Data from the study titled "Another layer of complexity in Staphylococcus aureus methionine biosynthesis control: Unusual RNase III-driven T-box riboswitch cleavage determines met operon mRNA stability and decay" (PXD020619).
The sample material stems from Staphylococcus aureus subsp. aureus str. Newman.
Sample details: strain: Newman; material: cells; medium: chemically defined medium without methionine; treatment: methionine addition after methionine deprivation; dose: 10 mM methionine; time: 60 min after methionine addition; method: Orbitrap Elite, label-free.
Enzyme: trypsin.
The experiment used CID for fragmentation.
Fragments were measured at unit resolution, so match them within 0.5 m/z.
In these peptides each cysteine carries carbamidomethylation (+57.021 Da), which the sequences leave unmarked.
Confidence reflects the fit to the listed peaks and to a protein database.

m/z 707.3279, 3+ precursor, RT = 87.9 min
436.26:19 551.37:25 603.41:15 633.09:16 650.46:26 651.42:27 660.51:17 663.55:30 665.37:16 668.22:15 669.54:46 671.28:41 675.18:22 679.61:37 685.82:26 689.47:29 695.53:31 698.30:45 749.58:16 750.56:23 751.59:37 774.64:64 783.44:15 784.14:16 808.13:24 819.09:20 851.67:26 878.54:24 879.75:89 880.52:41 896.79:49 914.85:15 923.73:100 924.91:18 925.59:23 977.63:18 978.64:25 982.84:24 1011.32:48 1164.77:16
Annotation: y16++ 923.73, y15++ 879.75, b15++ 774.64, y17+++ 669.54, y12++ 751.59, y11++ 685.82, y14++ 851.67, y13++ 808.13
Putative peptide: GGCSGSLMNLLQQSNFNHR
Conf.: 90%
PTMs: only the fixed ones | Chemical formula: C86H138N30O29S2 | Precursor mass error: -3.2 ppm | Explained intensity: 34% | Bond coverage: 8 of 18 | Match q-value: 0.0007 | Protein: tRNA-specific adenosine deaminase (tadA, Q99W51) | Residues: 107-125 | Observed mass: 2118.962 Da